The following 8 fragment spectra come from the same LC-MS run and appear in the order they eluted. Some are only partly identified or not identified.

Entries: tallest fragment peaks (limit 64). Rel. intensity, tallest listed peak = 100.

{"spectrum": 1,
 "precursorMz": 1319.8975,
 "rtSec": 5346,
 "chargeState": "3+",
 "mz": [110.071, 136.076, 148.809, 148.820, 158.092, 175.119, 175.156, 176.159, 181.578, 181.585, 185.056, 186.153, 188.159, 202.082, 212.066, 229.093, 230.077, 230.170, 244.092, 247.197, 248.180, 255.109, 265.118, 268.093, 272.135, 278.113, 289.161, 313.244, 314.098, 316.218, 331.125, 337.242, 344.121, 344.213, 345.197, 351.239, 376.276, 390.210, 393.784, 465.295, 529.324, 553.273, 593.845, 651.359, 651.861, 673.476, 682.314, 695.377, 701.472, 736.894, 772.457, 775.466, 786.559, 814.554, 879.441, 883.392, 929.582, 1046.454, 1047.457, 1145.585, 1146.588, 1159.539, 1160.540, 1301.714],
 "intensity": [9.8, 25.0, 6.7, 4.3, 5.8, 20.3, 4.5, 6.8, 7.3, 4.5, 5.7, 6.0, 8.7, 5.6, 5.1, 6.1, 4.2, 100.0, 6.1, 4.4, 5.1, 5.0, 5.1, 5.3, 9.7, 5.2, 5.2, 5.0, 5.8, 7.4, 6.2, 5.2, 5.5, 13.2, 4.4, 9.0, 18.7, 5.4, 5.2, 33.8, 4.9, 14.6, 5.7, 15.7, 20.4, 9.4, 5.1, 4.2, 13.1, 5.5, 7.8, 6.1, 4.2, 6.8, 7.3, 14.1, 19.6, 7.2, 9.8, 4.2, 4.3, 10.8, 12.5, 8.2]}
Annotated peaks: y_1 +R = 175.119; y_2 +N = 289.161; y_3 +T = 390.210; y_4 +Y = 553.273; y_5 +E = 682.314; y_7 +SN = 883.392; y_8 +Y = 1046.454; y_9 +L = 1159.539; b_1 +(+229.16)-N = 344.213; b_2 +K(+229.16) = 701.472; b_2 2+ = 351.239; b_3 +I = 814.554; b_4 +D = 929.582; b_4 2+ = 465.295; b_5 2+ +Q = 529.324; b_6 2+ +E = 593.845; b_7 +D = 1301.714; b_7 2+ = 651.359; y_1-NH3 = 158.092; y_2-NH3 = 272.135; a_1 = 316.218; a_2 = 673.476; a_3 = 786.559; internal-SN = 202.082; internal-NN = 229.093; internal-ND = 230.077; internal-DQ = 244.092; internal-YT = 265.118; internal-YN = 278.113; internal-SNE = 331.125; internal-NND = 344.121; imm. Y = 136.076; intact tag = 230.170; b_7 2+ iso1 = 651.861; y_9 iso1 = 1160.540
Proposed peptides:
1. (+229.16)-NK(+229.16)IDQEDSTMS(+79.97)DEYNM(+15.99)NNDLYSNEYTNR (confidence 30%)
2. (+229.16)-NK(+229.16)IDQEDSTM(+15.99)SDEY(+79.97)NMNNDLYSNEYTNR (confidence 25%)
3. (+229.16)-NK(+229.16)IDQEDSTM(+15.99)S(+79.97)DEYNMNNDLYSNEYTNR (confidence 20%)
4. (+229.16)-NK(+229.16)IDQEDS(+79.97)TM(+15.99)SDEYNMNNDLYSNEYTNR (confidence 15%)
Too few site-determining ions to place the modification firmly.

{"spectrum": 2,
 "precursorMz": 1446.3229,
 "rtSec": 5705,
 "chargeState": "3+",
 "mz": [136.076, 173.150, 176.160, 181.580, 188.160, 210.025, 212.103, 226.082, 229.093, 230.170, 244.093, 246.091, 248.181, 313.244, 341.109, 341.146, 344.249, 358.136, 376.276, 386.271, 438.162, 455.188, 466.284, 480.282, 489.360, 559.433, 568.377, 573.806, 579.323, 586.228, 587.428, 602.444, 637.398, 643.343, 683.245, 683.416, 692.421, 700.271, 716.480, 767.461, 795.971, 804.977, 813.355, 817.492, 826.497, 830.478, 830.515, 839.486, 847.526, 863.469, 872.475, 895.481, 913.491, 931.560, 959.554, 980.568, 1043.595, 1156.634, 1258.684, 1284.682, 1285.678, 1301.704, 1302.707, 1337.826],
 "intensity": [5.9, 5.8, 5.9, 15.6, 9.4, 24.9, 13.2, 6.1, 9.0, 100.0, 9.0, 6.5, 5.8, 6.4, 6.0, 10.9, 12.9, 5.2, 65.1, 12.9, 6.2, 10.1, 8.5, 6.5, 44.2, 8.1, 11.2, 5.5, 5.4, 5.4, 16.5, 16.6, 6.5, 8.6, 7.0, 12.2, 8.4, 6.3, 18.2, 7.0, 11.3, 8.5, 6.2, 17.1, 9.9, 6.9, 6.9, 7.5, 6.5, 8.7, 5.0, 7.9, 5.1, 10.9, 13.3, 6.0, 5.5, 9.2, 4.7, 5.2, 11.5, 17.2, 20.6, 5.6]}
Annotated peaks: y_1 +K(+229.16) = 376.276; y_2 +I = 489.360; y_3 +I = 602.444; y_5 +MN = 847.526; y_9 = 1301.704; b_1 +(+229.16)-K(+229.16) = 587.428; b_3 +EN = 830.515; b_4 +E = 959.554; b_4 2+ = 480.282; y_9-NH3 = 1284.682; b_6-CH4SO = 1156.634; b_7-CH4SO = 1285.678; a_1 = 559.433; a_4 = 931.560; internal-PNE = 341.146; internal-NNE = 358.136; internal-PNEN = 455.188; internal-PNENM = 586.228; internal-PNENMN = 700.271; imm. Y = 136.076; intact tag = 230.170; y_9 iso1 = 1302.707
Proposed peptides:
1. (+229.16)-K(+229.16)ENEM(+15.99)NEANNNEDNYS(+79.97)DENNIPNENMNIIK(+229.16) (confidence 80%)
2. (+229.16)-K(+229.16)ENEM(+15.99)NEANNNEDNY(+79.97)SDENNIPNENMNIIK(+229.16) (confidence 10%)
Too few site-determining ions to place the modification firmly.

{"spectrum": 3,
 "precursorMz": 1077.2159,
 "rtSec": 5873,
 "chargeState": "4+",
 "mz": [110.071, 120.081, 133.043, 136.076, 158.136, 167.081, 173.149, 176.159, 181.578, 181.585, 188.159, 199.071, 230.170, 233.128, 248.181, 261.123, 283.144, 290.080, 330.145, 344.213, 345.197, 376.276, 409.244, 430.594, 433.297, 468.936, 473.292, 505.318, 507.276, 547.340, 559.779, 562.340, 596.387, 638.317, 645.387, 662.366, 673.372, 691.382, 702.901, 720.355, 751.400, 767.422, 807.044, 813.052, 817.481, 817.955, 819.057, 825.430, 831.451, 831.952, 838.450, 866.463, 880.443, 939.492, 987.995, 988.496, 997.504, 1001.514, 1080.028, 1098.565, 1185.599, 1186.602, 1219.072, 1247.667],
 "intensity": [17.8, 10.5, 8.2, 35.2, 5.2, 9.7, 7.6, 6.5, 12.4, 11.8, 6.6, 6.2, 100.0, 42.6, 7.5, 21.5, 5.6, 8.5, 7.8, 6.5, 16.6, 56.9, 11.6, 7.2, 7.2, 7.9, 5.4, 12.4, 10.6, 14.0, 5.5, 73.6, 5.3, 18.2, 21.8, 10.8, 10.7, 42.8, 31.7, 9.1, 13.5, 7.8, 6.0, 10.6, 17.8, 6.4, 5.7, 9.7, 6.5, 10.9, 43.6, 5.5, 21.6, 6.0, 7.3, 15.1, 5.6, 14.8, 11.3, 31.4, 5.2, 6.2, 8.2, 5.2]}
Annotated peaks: y_1 +K(+229.16) = 376.276; y_2 +E = 505.318; y_3 +G = 562.340; y_4 +E = 691.382; y_5 +F = 838.450; y_6 +Y = 1001.514; y_7 +P = 1098.565; y_8 +S = 1185.599; b_1 +(+229.16)-D = 345.197; b_3 +K(+229.16)D = 817.481; b_3 2+ = 409.244; b_5 2+ +K(+229.16)D = 645.387; b_5 3+ = 430.594; b_6 2+ +D = 702.901; b_6 3+ = 468.936; b_7 2+ +E = 767.422; b_8 2+ +Q = 831.451; y_4-H2O = 673.372; b_11-H3PO4 2+ = 987.995; internal-PY-CO = 233.128; internal-PY = 261.123; internal-EC(+57.02) = 290.080; internal-K(+229.16)D = 473.292; imm. F = 120.081; imm. C(cam) = 133.043; imm. Y = 136.076; intact tag = 230.170; b_8 2+ iso1 = 831.952; b_11-H3PO4 2+ iso1 = 988.496; y_8 iso1 = 1186.602
Proposed peptides:
1. (+229.16)-DK(+229.16)DK(+229.16)DDEQS(+79.97)EDS(+79.97)NYDEC(+57.02)EASPYFEGEK(+229.16) (confidence 35%)
2. (+229.16)-DK(+229.16)DK(+229.16)DDEQS(+79.97)EDSNY(+79.97)DEC(+57.02)EASPYFEGEK(+229.16) (confidence 20%)
3. (+229.16)-DK(+229.16)DK(+229.16)DDEQS(+79.97)EDSNYDEC(+57.02)EAS(+79.97)PYFEGEK(+229.16) (confidence 15%)
4. (+229.16)-DK(+229.16)DK(+229.16)DDEQSEDS(+79.97)NY(+79.97)DEC(+57.02)EASPYFEGEK(+229.16) (confidence 10%)
Too few site-determining ions to place the modification firmly.

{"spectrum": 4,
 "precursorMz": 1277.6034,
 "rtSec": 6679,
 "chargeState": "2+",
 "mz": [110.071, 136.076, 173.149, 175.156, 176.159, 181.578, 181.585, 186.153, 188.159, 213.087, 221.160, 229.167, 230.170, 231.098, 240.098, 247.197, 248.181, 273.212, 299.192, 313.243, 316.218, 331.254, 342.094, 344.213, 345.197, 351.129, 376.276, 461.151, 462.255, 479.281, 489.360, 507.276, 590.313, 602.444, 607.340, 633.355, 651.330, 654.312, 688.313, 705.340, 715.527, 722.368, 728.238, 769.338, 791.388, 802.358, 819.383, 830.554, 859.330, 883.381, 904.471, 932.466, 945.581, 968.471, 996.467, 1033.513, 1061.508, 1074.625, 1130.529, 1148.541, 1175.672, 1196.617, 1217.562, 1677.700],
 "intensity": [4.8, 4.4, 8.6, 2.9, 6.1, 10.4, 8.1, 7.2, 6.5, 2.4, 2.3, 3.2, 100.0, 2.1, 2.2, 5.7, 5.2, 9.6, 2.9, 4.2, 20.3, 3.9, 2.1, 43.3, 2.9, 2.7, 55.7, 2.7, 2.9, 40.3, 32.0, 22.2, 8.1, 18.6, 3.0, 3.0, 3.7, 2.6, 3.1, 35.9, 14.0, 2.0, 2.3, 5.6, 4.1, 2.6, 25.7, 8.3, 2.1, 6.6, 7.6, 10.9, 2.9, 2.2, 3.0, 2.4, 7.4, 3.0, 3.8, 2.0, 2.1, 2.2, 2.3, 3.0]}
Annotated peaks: y_1 +K(+229.16) = 376.276; y_2 +I = 489.360; y_3 +I = 602.444; y_4 +I = 715.527; y_5 +D = 830.554; y_6 +D = 945.581; y_7 +E = 1074.625; y_8 +T = 1175.672; b_1 +(+229.16)-N = 344.213; b_2 +Y = 507.276; b_3 +M(+15.99) = 654.312; b_4 +D = 769.338; b_5 +N = 883.381; b_6 +L = 996.467; b_3-CH4SO = 590.313; b_4-CH4SO = 705.340; b_5-CH4SO = 819.383; b_6-CH4SO = 932.466; b_7-CH4SO = 1061.508; a_1 = 316.218; a_2 = 479.281; a_6 = 968.471; internal-TE-H2O = 213.087; internal-TE = 231.098; internal-TEDD = 461.151; imm. Y = 136.076; intact tag = 230.170
Proposed peptides:
1. (+229.16)-NYM(+15.99)DNLES(+79.97)STEDDIIIK(+229.16) (confidence 70%)
2. (+229.16)-NYM(+15.99)DNLESS(+79.97)TEDDIIIK(+229.16) (confidence 30%)
Too few site-determining ions to place the modification firmly.

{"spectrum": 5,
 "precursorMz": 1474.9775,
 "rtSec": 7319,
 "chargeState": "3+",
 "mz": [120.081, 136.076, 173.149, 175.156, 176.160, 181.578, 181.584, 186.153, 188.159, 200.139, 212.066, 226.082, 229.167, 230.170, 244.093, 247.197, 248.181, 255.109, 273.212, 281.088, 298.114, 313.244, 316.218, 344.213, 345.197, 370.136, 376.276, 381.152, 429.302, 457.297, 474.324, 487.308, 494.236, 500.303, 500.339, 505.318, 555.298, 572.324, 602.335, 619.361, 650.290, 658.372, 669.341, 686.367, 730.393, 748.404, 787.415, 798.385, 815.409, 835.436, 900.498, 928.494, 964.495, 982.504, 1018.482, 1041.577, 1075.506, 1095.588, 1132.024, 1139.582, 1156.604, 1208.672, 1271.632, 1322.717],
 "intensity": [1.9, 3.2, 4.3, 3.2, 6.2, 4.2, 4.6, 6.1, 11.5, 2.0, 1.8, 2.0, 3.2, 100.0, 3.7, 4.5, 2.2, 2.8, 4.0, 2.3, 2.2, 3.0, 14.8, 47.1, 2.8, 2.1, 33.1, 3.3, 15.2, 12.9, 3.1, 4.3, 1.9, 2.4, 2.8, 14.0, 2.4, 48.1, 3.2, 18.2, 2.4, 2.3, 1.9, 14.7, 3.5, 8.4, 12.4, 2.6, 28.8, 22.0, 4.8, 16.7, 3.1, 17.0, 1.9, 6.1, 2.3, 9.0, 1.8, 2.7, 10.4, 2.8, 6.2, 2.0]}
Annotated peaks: y_1 +K(+229.16) = 376.276; y_2 +E = 505.318; y_3 +N = 619.361; y_4 +E = 748.404; y_5 +S = 835.436; y_6 +F = 982.504; y_7 +L = 1095.588; y_8 +L = 1208.672; y_9 +N = 1322.717; b_1 +(+229.16)-N = 344.213; b_2 +I = 457.297; b_3 +D = 572.324; b_4 +N = 686.367; b_5 +E = 815.409; b_6 +L = 928.494; b_7 +I = 1041.577; b_8 +D = 1156.604; b_9 +D = 1271.632; b_17 2+ = 1132.024; y_2-H2O = 487.308; y_3-NH3 = 602.335; y_4-H2O = 730.393; y_6-H2O = 964.495; b_3-NH3 = 555.298; b_4-NH3 = 669.341; b_5-NH3 = 798.385; b_8-NH3 = 1139.582; a_1 = 316.218; a_2 = 429.302; a_4 = 658.372; a_5 = 787.415; a_6 = 900.498; internal-NE-H2O = 226.082; internal-NE = 244.093; imm. F = 120.081; imm. Y = 136.076; intact tag = 230.170
Proposed peptides:
1. (+229.16)-NIDNELIDDRYNESNNNC(+57.02)S(+79.97)ETS(+79.97)NNLLFSENEK(+229.16) (confidence 30%)
2. (+229.16)-NIDNELIDDRYNESNNNC(+57.02)S(+79.97)ET(+79.97)SNNLLFSENEK(+229.16) (confidence 25%)
3. (+229.16)-NIDNELIDDRYNESNNNC(+57.02)SET(+79.97)S(+79.97)NNLLFSENEK(+229.16) (confidence 20%)
Too few site-determining ions to place the modification firmly.

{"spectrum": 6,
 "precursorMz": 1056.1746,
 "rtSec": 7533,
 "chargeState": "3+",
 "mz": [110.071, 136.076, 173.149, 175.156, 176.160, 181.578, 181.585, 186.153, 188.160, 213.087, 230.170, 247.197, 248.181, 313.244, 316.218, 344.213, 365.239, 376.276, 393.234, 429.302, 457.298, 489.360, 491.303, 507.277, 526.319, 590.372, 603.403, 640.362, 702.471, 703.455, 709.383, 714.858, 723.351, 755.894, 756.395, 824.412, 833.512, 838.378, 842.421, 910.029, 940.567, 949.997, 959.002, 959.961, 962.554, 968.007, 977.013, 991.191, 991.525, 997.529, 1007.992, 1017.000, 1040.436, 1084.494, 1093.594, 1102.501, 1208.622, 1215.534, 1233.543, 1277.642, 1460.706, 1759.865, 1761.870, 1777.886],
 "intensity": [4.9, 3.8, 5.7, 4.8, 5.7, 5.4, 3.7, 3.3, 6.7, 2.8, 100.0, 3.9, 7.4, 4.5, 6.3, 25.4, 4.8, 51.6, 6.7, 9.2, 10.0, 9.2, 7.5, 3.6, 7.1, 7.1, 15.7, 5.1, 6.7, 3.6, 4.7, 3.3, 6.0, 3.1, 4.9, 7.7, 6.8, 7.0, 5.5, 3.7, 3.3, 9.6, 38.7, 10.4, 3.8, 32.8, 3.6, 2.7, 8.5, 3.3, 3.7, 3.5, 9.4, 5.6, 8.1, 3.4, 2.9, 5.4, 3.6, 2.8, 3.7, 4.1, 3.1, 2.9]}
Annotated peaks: y_1 +K(+229.16) = 376.276; y_2 +D = 491.303; y_3 +V = 590.372; y_4 +I = 703.455; b_1 +(+229.16)-Y = 393.234; b_2 +N = 507.277; b_4 +TD = 723.351; b_5 +D = 838.378; b_7 +SD = 1040.436; b_9 2+ +IK(+229.16) = 755.894; a_1 = 365.239; imm. Y = 136.076; intact tag = 230.170; b_9 2+ iso1 = 756.395
Proposed peptides:
1. (+229.16)-YNTDDSDIK(+229.16)YEDIS(+79.97)S(+79.97)VIVDK(+229.16) (confidence 55%)
2. (+229.16)-YNTDDSDIK(+229.16)Y(+79.97)EDISS(+79.97)VIVDK(+229.16) (confidence 20%)
3. (+229.16)-YNTDDSDIK(+229.16)Y(+79.97)EDIS(+79.97)SVIVDK(+229.16) (confidence 20%)
Too few site-determining ions to place the modification firmly.

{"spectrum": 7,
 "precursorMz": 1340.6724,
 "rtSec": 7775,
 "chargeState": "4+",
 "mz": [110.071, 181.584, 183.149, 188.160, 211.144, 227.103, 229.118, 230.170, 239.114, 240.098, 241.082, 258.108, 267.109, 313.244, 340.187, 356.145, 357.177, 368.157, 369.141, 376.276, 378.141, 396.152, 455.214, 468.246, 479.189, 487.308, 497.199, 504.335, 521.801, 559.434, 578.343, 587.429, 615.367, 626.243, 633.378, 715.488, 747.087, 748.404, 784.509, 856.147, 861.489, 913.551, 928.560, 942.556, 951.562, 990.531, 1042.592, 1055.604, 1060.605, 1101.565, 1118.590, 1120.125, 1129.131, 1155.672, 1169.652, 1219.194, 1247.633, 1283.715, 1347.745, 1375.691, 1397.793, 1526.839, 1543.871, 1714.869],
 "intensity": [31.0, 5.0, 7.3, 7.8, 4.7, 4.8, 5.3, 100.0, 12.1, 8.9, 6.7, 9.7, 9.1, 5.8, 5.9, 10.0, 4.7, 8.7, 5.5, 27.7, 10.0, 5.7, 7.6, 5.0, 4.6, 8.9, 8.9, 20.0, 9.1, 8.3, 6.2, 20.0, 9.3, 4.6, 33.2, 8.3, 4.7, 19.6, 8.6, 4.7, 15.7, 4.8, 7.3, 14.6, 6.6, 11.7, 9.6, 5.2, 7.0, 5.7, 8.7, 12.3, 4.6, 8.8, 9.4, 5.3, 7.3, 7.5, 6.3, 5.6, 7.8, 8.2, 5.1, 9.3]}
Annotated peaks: y_1 +K(+229.16) = 376.276; y_2 +Q = 504.335; y_3 +E = 633.378; y_4 +D = 748.404; y_5 +L = 861.489; y_6 +E = 990.531; y_7 +Q = 1118.590; y_8 +E = 1247.633; y_9 +Q = 1375.691; y_12 +PLE = 1714.869; b_1 +(+229.16)-K(+229.16) = 587.429; b_2 +Q = 715.488; y_2-NH3 = 487.308; y_3-H2O = 615.367; y_7-NH3 = 1101.565; b_3-H3PO4 = 784.509; b_4-H3PO4 = 913.551; b_5-H3PO4 = 1042.592; b_5-H3PO4 2+ = 521.801; b_6-H3PO4 = 1155.672; b_6-H3PO4 2+ = 578.343; b_8-H3PO4 = 1397.793; b_9-H3PO4 = 1526.839; b_10-H3PO4 2+ = 942.556; b_12-H3PO4 2+ = 1055.604; b_13-H3PO4 2+ = 1120.125; b_14-H3PO4 2+ = 1169.652; b_15-H3PO4 2+ = 1219.194; b_16-H3PO4 2+ = 1283.715; b_17-H3PO4 2+ = 1347.745; a_1 = 559.434; internal-PL-CO = 183.149; internal-PL = 211.144; internal-PE = 227.103; internal-EV = 229.118; internal-TH = 239.114; internal-EQ-H2O = 240.098; internal-EQ = 258.108; internal-HE = 267.109; internal-EPL = 340.187; internal-PEE = 356.145; internal-VEQ = 357.177; internal-ETH = 368.157; internal-HEE-H2O = 378.141; internal-HEE = 396.152; internal-PEEV = 455.214; internal-PLEQ = 468.246; internal-EETH = 497.199; imm. H = 110.071; intact tag = 230.170
Proposed peptides:
1. (+229.16)-K(+229.16)QS(+79.97)EEIIEEK(+229.16)PEEVVEQVEETHEEPLEQEQELDEQK(+229.16) (confidence 99%)
Modifications: a TMT 6/10/11-plex tag on the N-terminus, a TMT 6/10/11-plex tag on K1, phosphorylation on S3, a TMT 6/10/11-plex tag on K10 and a TMT 6/10/11-plex tag on K36
Precursor mass error: +0.5 ppm
Order taken from the database: S3-E24, P25-E27

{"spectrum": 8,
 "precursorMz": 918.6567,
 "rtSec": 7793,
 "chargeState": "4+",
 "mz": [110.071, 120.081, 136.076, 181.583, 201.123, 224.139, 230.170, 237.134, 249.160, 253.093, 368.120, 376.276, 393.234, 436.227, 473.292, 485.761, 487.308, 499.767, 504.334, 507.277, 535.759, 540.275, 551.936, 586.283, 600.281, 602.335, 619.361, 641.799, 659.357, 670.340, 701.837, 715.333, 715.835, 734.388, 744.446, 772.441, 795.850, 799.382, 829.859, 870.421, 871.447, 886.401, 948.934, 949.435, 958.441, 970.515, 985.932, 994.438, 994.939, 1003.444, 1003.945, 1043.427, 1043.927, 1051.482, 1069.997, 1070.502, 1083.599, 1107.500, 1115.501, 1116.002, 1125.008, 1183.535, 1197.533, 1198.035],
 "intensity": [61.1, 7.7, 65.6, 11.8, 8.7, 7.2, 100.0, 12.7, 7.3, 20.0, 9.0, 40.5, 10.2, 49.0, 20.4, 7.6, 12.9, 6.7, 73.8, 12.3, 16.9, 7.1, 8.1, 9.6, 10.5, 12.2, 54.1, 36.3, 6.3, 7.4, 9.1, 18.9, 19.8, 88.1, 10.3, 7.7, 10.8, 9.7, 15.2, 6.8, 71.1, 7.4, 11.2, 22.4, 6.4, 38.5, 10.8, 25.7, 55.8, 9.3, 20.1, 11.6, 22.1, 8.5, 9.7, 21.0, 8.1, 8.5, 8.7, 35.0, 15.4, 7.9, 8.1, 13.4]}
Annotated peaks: y_1 +K(+229.16) = 376.276; y_2 +Q = 504.334; y_3 +D = 619.361; y_4 +D = 734.388; y_5 +H = 871.447; y_5 2+ = 436.227; y_6 +V = 970.515; y_6 2+ = 485.761; y_7 +I = 1083.599; b_1 +(+229.16)-Y = 393.234; b_2 +N = 507.277; b_3 +Y = 670.340; b_4 +E = 799.382; b_6 +RD = 1070.502; b_6 2+ = 535.759; b_7 2+ +E = 600.281; y_2-NH3 = 487.308; y_3-NH3 = 602.335; b_8-H3PO4 2+ = 641.799; b_9-H3PO4 2+ = 715.333; b_14-H3PO4 2+ = 1043.427; internal-VH = 237.134; internal-HD = 253.093; internal-HDD = 368.120; imm. H = 110.071; imm. F = 120.081; imm. Y = 136.076; intact tag = 230.170; b_9-H3PO4 2+ iso1 = 715.835; b_14-H3PO4 2+ iso1 = 1043.927
Proposed peptides:
1. (+229.16)-YNYERDET(+79.97)FC(+57.02)S(+79.97)LTDLEYIVHDDQK(+229.16) (confidence 45%)
2. (+229.16)-YNYERDET(+79.97)FC(+57.02)SLT(+79.97)DLEYIVHDDQK(+229.16) (confidence 35%)
3. (+229.16)-YNYERDET(+79.97)FC(+57.02)SLTDLEY(+79.97)IVHDDQK(+229.16) (confidence 15%)
Too few site-determining ions to place the modification firmly.

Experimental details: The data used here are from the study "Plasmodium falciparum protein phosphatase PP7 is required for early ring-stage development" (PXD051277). This sample is of Plasmodium falciparum 3D7 origin. Saponin-lysed schizont pellets, urea lysis, LysC/trypsin digestion, TMT10plex labelling and pooling, SMOAC (TiO2 then Fe-NTA) phosphopeptide enrichment, basic reversed-phase fractionation; Orbitrap Eclipse with HCD MS2 or SPS-MS3 acquisition. Digestion of the proteins employed trypsin. Recorded with HCD fragmentation (instrument: Orbitrap Eclipse).